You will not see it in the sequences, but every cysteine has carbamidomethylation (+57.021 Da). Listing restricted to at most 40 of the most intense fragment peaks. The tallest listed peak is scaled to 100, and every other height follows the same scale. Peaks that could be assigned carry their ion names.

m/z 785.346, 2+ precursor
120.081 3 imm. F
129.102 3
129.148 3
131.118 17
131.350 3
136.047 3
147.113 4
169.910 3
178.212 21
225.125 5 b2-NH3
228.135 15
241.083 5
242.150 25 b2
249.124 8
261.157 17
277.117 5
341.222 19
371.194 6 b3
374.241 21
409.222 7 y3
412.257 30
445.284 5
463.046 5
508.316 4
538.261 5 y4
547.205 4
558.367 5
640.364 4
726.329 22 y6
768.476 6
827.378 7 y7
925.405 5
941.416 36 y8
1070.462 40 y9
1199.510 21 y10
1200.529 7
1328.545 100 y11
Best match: LQEEENTGMESFR (confidence 0.99)
Mods: none; Chemical formula: C64H100N18O26S; Intensity explained: 55%; Bonds covered: 8 of 12; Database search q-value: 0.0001; Neutral mass: 1568.677 Da; Residues the ladder does not order: L1-Q2, G8-M9, S11-R13

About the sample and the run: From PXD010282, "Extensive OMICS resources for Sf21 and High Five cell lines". Species listed for the study: Spodoptera frugiperda and Trichoplusia ni. Sample details: strain: High Five; material: cells; extract: tryptic peptides, high pH reversed-phase prefractionated; method: MaxQuant Andromeda peak list, HCD FTMS. The digesting enzyme was trypsin. Multiply charged fragments may be listed at their singly charged m/z, since the data were charge-deconvoluted.